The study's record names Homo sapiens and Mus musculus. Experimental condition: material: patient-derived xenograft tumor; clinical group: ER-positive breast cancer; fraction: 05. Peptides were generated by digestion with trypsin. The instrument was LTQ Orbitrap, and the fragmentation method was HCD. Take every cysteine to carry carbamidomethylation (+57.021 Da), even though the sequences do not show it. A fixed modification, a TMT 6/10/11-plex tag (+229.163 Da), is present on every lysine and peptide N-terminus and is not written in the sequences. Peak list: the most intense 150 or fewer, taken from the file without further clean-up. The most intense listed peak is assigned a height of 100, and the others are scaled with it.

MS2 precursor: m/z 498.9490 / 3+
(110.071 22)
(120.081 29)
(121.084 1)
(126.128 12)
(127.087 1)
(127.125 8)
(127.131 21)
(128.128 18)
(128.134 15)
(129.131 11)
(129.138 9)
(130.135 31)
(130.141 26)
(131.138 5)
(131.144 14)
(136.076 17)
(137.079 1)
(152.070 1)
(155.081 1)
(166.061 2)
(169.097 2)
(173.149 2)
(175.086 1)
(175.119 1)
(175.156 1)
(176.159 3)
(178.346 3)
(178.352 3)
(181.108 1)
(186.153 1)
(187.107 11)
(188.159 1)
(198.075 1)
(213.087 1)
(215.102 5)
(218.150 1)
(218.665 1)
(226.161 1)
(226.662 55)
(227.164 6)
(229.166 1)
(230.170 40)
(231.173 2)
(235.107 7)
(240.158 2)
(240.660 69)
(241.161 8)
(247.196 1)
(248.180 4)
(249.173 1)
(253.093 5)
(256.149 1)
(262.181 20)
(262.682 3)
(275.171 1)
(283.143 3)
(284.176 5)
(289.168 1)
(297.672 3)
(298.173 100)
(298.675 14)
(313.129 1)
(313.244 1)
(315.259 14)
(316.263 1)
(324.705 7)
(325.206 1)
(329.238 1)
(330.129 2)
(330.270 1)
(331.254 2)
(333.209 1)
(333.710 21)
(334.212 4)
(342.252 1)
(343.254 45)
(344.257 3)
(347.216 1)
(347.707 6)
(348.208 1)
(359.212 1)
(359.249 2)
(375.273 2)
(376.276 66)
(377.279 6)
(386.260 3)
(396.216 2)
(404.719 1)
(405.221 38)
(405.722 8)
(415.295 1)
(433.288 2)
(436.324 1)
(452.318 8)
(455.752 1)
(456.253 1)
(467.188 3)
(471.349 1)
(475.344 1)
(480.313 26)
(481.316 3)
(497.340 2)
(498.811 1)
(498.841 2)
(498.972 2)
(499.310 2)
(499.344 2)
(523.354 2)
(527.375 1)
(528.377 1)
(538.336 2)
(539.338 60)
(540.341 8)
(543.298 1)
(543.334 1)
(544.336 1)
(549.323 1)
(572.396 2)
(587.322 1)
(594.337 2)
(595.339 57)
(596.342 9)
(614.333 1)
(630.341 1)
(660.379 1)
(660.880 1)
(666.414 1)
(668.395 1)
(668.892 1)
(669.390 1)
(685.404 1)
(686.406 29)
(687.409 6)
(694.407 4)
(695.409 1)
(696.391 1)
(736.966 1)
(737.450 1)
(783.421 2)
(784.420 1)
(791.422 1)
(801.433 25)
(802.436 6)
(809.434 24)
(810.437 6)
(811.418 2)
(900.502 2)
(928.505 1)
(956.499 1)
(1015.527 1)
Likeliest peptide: LHDVDFYK - high, 99%
Mods: only the fixed ones
Measured neutral mass: 1493.825 Da
Residues whose order the peaks leave open: none
Fragment ions: 298.173 [b3(2+)]; 240.660 [b2(2+)]; 376.276 [y1]; 539.338 [y2]; 595.339 [b3]; 343.254 [b1]; 230.170 [cleaved tag]; 405.221 [b5(2+)]; 130.135 [reporter ion]; 686.406 [y3]; 120.081 [imm. F]; 130.141 [reporter ion]; 480.313 [b2]; 801.433 [y4]; 809.434 [b5]; 110.071 [imm. H]; 127.131 [reporter ion]; 128.128 [reporter ion]; 136.076 [imm. Y]; 128.134 [reporter ion]; 131.144 [reporter ion]; 298.675 [b3(2+) M+1]; 315.259 [a1]; 126.128 [reporter ion]; 187.107 [internal DV-CO]; 129.131 [reporter ion]; 596.342 [b3 M+1]; 129.138 [reporter ion]; 540.341 [y2 M+1]; 452.318 [a2]; 405.722 [b5(2+) M+1]; 127.125 [reporter ion]; 241.161 [b2(2+) M+1]; 347.707 [b4(2+)]; 802.436 [y4 M+1]; 810.437 [b5 M+1]; 377.279 [y1 M+1]; 687.409 [y3 M+1]; 253.093 [internal HD]; 131.138 [reporter ion]; 215.102 [internal DV]; 694.407 [b4]; 344.257 [b1 M+1]; 467.188 [internal HDVD]; 481.316 [b2 M+1]; 396.216 [b5-H2O(2+)]; 330.129 [internal DVD]; 900.502 [y5]; 359.249 [y1-NH3]; 231.173 [cleaved tag M+1]; 783.421 [y4-H2O]; 348.208 [b4(2+) M+1]; 666.414 [a4]; 956.499 [b6]; 928.505 [a6]; 1015.527 [y6]; 121.084 [imm. F M+1]; 289.168 [b3-H2O(2+)]; 316.263 [a1 M+1]; 668.395 [y3-H2O]; 791.422 [b5-H2O]; 695.409 [b4 M+1]; 137.079 [imm. Y M+1]; 784.420 [y4-H2O M+1]